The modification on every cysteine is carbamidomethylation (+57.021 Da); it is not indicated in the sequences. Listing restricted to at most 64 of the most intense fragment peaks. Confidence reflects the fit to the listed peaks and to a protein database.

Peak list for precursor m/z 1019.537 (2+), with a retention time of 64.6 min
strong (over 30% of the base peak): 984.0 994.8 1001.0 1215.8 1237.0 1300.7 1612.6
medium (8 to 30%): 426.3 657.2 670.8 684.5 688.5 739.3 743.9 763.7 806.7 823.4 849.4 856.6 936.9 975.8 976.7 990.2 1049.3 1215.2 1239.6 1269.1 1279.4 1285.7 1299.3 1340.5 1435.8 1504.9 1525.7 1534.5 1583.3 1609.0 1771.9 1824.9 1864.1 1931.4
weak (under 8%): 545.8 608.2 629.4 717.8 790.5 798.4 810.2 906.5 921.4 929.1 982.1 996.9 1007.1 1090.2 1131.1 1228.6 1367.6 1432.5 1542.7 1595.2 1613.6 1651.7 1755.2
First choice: GRPDSLLAYLEQAGASPHR
How sure: 90%
Modifications: none
Intensity explained: 26%
Protein: Vacuolar protein sorting-associated protein 18 homolog (VPS18, Q9P253)
Protein's organism: Homo sapiens
Neutral mass: 2037.059 Da
Peak assignments: 426.3: b4, 608.2: b6-H2O, 739.3: b7, 763.7: y14²⁺, 810.2: b8, 823.4: y8, 982.1: y18-H2O²⁺, 1215.8: b11, 1228.6: y11, 1525.7: y14 or b15-NH3, 1542.7: b15, 1612.6: y15, 1613.6: y15 iso1, 1824.9: y17, 1864.1: b18

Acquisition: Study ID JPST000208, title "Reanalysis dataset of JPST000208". This sample is of Homo sapiens origin. Sample details: material: cultured cells; health: colorectal cancer; mixed cell lines: SW480 (non-metastatic) and SW620 (metastatic). Protease used: trypsin. Instrument of acquisition: LTQ Orbitrap Velos. Expect fragment mass errors of up to 0.5 m/z.